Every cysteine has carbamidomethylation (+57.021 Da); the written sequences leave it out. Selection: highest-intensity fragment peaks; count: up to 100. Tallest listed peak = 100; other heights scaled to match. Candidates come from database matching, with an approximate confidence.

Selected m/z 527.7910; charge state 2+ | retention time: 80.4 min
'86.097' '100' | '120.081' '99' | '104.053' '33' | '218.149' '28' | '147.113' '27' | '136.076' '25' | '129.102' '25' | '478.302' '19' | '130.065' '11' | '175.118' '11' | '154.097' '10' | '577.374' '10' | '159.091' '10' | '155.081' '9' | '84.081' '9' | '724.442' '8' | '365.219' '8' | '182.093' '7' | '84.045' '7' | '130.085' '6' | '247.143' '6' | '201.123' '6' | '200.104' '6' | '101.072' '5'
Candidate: QAMFVLFAK
Confidence: 99%
Not ruled out: none
Precursor mass error: -0.6 ppm
Intensity explained: 84%
Cleavages seen: 7 of 8
Neutral mass: 1053.567 Da
Order taken from the database: Q1-A2
Assignments:
mz,ion
147.113,y1
218.149,y2
365.219,y3
478.302,y4
577.374,y5
724.442,y6
200.104,b2
129.102,y1-H2O
130.085,y1-NH3
201.123,y2-NH3
182.093,b2-H2O
101.072,a1
247.143,internal FV
84.045,Q-NH3 immonium
84.081,K-NH3 immonium
86.097,L/I immonium
104.053,M immonium
120.081,F immonium

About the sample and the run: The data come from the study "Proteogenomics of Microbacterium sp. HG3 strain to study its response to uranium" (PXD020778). The sample is from Microbacterium sp. Recorded for this sample: strain: HG3. The digest was prepared with trypsin. What were the spectra measured on? Q Exactive HF.